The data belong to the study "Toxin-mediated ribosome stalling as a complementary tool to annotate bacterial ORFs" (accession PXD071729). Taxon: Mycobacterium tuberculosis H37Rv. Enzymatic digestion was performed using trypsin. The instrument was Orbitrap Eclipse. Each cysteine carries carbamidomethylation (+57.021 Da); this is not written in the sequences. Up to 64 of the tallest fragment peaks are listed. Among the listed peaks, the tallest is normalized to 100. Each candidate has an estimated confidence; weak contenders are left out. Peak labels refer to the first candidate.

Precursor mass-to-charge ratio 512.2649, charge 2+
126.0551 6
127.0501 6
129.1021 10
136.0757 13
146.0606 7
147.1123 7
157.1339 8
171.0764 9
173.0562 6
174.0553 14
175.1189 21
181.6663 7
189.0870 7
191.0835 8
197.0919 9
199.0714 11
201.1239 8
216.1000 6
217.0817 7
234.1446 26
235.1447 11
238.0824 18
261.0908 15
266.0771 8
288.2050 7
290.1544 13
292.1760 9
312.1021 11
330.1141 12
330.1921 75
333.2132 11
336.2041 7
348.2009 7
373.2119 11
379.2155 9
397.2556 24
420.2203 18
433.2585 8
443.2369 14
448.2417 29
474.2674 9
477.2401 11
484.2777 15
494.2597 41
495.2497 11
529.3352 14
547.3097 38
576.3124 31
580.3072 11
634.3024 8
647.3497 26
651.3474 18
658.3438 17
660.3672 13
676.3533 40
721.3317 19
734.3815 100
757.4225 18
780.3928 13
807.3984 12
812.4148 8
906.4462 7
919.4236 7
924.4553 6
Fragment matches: 175.1189 y1; 420.2203 y4; 576.3124 y6; 647.3497 y7; 734.3815 y8; 924.4553 y9; 290.1544 b2; 906.4462 y9-H2O; 216.1000 internal SAG
Putative peptide: VW(+3.99)SAGVSASR [probable]
Modified residues: oxidation to kynurenine on W2
Chemical formula: C43H70N14O15
Error: +0.7 ppm
Intensity explained: 23%
From protein: Type II NADH:quinone oxidoreductase Ndh (ndh, P95160)
Location: 275-284
Protein's organism: Mycobacterium tuberculosis
Neutral mass: 1022.515 Da
Residues the ladder does not order: G5-V6, S7-S9